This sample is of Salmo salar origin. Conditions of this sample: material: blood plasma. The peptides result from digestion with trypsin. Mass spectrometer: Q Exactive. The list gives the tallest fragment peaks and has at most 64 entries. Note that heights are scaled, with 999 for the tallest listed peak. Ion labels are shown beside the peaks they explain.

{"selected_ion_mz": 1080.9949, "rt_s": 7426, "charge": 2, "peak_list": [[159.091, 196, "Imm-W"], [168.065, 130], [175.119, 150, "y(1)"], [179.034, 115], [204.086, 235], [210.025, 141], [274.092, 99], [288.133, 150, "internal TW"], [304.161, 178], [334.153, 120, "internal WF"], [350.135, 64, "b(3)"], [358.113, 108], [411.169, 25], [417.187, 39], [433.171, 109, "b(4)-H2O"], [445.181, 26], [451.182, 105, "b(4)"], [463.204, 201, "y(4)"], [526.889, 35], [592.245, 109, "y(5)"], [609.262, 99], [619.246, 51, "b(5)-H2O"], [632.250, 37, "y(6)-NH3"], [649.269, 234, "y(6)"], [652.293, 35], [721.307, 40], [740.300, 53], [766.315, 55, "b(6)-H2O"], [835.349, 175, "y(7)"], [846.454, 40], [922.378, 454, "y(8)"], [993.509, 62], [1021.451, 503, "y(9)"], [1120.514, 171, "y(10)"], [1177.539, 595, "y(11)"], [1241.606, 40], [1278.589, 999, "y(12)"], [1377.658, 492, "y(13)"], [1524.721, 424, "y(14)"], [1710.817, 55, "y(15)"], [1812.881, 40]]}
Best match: YGETWFVTGVVSWGEGC(cam)AR [99%]
Monoisotopic mass: 2159.9735 Da
Precursor error: +0.8 ppm
Intensity explained: 78%
Cleavages seen: 14 of 18
Source protein: coagulation factor Xa (f10, A0A1S3MXE9)
Residues: 429-447
Taxon: Salmo salar